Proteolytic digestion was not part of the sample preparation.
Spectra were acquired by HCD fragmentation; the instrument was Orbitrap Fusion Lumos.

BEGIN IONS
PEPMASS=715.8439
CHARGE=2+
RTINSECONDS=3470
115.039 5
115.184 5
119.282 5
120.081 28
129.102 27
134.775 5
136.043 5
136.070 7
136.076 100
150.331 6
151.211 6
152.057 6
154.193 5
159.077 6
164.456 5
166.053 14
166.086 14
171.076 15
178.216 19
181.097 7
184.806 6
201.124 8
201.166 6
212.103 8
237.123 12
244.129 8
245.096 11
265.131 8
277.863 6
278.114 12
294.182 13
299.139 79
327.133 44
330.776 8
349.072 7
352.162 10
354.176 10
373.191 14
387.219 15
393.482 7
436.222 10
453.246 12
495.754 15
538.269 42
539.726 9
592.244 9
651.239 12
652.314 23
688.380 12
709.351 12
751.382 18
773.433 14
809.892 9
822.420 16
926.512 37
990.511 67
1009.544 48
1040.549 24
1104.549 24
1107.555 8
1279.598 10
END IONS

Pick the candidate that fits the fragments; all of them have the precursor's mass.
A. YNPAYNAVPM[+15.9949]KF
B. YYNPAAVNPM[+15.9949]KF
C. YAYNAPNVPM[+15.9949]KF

Option B. Ion types: b and y; matched: 5 for A, 10 for B and 4 for C.

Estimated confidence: very high
Explained peaks: 166.09 -> y1, 294.18 -> y2, 538.27 -> y4, 652.31 -> y5, 751.38 -> y6, 822.42 -> y7, 990.51 -> y9, 495.75 -> y9++, 1104.55 -> y10, 327.13 -> b2, 926.51 -> y9-CH4SO, 1040.55 -> y10-CH4SO, 592.24 -> b5-NH3, 299.14 -> a2, 212.10 -> int. NP, 245.10 -> int. PM[+15.9949], 278.11 -> int. YN, 354.18 -> int. NPAA, 373.19 -> int. PM[+15.9949]K, 453.25 -> int. PAAVN, 120.08 -> imm F, 136.08 -> imm Y